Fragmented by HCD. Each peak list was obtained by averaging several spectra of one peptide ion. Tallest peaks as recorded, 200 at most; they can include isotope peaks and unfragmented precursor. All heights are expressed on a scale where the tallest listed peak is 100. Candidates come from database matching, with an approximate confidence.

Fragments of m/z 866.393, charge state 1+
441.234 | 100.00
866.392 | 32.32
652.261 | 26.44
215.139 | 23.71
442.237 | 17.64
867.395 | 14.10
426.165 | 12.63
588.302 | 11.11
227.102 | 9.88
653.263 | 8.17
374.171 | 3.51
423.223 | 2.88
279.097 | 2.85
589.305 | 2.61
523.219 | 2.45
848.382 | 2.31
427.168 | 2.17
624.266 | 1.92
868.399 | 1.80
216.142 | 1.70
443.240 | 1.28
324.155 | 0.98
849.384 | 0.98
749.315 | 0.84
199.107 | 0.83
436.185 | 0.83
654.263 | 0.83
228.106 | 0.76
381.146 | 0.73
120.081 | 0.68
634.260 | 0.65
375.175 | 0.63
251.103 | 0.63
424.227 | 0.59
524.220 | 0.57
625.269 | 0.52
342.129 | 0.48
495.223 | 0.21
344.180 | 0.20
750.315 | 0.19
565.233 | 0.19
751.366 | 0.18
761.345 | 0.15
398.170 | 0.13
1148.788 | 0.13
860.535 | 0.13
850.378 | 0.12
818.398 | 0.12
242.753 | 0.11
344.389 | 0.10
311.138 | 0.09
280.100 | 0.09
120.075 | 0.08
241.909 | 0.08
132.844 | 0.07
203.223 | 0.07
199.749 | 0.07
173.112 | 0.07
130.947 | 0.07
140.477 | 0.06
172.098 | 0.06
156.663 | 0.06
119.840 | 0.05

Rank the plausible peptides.
DYFPEPV
Confidence in the match: 98%

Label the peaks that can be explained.
m/z 120.081: immonium F
m/z 199.107: int PE-CO
m/z 215.139: y2+
m/z 216.142: y2+ iso1
m/z 227.102: int PE
m/z 228.106: int PE iso1
m/z 251.103: a2+
m/z 279.097: b2+
m/z 280.100: b2+ iso1
m/z 311.138: int YF
m/z 324.155: int PEP
m/z 344.180: y3+
m/z 374.171: int FPE
m/z 375.175: int FPE iso1
m/z 398.170: a3+
m/z 423.223: y4-H2O+
m/z 424.227: y4-H2O+ iso1
m/z 426.165: b3+
m/z 427.168: b3+ iso1
m/z 441.234: y4+
m/z 442.237: y4+ iso1
m/z 443.240: y4+ iso2
m/z 495.223: a4+
m/z 523.219: b4+
m/z 524.220: b4+ iso1
m/z 588.302: y5+
m/z 589.305: y5+ iso1
m/z 624.266: a5+
m/z 625.269: a5+ iso1
m/z 652.261: b5+
m/z 653.263: b5+ iso1
m/z 654.263: b5+ iso2
m/z 749.315: b6+
m/z 750.315: b6+ iso1
m/z 751.366: y6+
m/z 848.382: parent-H2O+
m/z 849.384: parent-H2O+ iso1
m/z 850.378: parent-H2O+ iso2
m/z 866.392: parent+
m/z 867.395: parent+ iso1
m/z 868.399: parent+ iso2

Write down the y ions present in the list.
y2, y3, y4, y5 and y6.

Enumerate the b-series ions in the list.
b2, b3, b4, b5 and b6.

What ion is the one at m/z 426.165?
That's b3+ at m/z 426.165, in other words the first 3 residues (DYF), charge 1+.

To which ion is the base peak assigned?
The ion at m/z 441.234 is y4+, corresponding to the last 4 residues (PEPV), charge 1+.